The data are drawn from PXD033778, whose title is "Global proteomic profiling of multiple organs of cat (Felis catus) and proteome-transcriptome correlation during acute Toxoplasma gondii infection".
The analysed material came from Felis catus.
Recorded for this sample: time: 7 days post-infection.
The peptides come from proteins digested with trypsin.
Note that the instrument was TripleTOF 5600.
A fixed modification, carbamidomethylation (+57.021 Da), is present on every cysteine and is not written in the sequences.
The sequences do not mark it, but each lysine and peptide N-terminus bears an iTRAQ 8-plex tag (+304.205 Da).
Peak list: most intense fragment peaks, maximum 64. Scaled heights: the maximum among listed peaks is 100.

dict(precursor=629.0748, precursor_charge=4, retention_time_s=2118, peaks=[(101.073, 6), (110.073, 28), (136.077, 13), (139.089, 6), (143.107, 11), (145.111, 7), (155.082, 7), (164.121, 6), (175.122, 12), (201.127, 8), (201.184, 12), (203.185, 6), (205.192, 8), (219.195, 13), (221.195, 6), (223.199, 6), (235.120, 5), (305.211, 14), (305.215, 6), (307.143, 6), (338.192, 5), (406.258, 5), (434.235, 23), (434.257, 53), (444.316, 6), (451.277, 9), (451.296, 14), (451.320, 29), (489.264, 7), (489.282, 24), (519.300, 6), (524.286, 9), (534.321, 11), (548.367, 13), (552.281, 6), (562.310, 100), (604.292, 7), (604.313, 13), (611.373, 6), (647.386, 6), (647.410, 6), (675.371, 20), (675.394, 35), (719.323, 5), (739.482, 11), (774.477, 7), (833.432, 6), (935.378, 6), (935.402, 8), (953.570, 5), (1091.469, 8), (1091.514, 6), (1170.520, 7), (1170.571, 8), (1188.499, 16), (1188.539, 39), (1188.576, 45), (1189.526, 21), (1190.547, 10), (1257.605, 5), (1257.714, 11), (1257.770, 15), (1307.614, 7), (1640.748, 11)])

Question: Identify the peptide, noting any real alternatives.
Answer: {"EQIVVDLSHPGVSEDDQVSR": "secure, 99%"}

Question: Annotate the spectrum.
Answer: Imm-H 110.073, int. PG 155.082, y1 175.122, int. HP 235.120, intact tag 305.211, a1 406.258, b1 434.257, y4 489.282, a2 534.321, b2 562.310, y5 604.313, a3 647.410, b3 675.394, y6 719.323, b4 774.477, y8 935.402, y10 1091.514, y11-H2O 1170.520, y11 1188.539, y12-H2O 1307.614, y15 1640.748

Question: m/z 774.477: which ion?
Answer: Peak at m/z 774.477, assigned b4: the first 4 residues (EQIV), charge 1+.

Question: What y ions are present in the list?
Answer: y1, y4, y5, y6, y8, y10, y11 and y15.